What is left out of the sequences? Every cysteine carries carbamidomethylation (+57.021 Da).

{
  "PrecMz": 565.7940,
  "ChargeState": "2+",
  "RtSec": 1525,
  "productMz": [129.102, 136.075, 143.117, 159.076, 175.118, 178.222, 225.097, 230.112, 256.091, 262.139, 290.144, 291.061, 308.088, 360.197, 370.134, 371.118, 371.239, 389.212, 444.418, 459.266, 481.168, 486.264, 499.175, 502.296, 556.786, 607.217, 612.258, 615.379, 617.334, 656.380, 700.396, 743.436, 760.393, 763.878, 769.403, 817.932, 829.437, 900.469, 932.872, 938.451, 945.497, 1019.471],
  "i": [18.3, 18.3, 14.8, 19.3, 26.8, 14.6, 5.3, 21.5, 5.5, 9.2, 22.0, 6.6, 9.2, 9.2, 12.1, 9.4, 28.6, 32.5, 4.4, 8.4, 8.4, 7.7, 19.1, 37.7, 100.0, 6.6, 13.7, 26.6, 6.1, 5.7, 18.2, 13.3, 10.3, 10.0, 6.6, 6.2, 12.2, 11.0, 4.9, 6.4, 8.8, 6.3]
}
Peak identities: 175.118 y1, 256.091 b3-NH3, 290.144 y2, 370.134 b4-H2O, 371.118 b4-NH3, 389.212 y3, 499.175 b5-NH3, 502.296 y4, 556.786 parent-H2O^2+, 612.258 b6-NH3, 615.379 y5, 743.436 y6, 938.451 b9-H2O, 945.497 y8
Sequence: QGSDQLLVDR
Confidence in the match: 99%
Modifications: none
Calculated mass: 1129.5728 Da
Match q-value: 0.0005
From protein: ESX-1 secretion system ATPase EccB1 (eccB1, A0QNJ0)
Taxon: Mycolicibacterium smegmatis
Observed mass: 1129.573 Da
Residues whose order the peaks leave open: Q1-G2, S3-D4

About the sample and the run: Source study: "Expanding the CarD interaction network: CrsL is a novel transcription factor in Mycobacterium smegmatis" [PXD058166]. The material is from Mycolicibacterium smegmatis. The sample: material: cells; genotype: CarD-FLAG; treatment: anhydrotetracycline induction; dose: 1 ng/mL anhydrotetracycline; time: stationary phase (24 h); medium: Middlebrook 7H9 with 0.2% glycerol and 0.05% Tween 80; extract: anti-FLAG immunoprecipitation eluate. Enzyme: trypsin. Spectra were recorded on Orbitrap Fusion Lumos using HCD fragmentation.